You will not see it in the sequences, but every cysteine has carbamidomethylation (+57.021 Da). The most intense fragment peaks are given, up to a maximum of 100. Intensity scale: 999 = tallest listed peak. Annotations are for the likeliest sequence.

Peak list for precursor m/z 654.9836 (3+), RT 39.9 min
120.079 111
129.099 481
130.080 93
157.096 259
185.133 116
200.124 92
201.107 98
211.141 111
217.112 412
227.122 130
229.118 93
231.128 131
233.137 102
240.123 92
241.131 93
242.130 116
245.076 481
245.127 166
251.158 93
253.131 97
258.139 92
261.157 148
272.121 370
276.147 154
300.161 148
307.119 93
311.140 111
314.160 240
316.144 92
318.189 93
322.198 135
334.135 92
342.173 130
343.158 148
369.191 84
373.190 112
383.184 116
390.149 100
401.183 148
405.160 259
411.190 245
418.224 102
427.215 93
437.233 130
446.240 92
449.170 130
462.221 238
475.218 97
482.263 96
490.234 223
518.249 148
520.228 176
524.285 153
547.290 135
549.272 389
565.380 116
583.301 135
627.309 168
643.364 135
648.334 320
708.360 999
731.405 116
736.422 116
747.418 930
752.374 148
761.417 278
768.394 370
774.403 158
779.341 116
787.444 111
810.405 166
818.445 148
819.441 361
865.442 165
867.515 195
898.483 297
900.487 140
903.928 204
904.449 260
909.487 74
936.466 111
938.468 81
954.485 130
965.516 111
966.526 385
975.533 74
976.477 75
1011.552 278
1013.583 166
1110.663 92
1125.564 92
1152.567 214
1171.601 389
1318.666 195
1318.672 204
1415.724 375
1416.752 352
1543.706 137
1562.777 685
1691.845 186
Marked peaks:
- 708.360: y11++
- 1562.777: y12
- 549.272: y4
- 1171.601: y9
- 1415.724: y11
- 272.121: b3
- 648.334: y5
- 898.483: y7
- 761.417: y6
- 1011.552: y8
- 405.160: internal PFC
- 157.096: b2
- 903.928: y14++
- 1318.666: y10
- 1691.845: y13
- 373.190: internal VSW
- 120.079: immonium F
Interpretation: GVDEFPFCIHLVSWEK, secure, 99%
Modifications: only the fixed ones | Calculated monoisotopic mass: 1961.9346 Da | Mass error: -2.8 ppm | Explained intensity: 30% | Bond coverage: 11 of 15 | Neutral mass: 1961.929 Da | Order not shown by the fragments: G1-V2, S13-K16

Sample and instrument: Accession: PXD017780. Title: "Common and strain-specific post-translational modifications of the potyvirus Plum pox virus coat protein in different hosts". Phosphorylation and O-GlcNAcylation of the Plum pox virus coat protein were mapped in virions purified from different hosts and virus strains. This run is a phosphopeptide-enriched sample of virions from Prunus persica infected with the PPV-5'BD-GFP clone. Recorded for this sample: material: purified virions; extract: phosphopeptide enrichment (IMAC). Protease for the digest: trypsin. The experiment used TripleTOF 5600 as its mass spectrometer.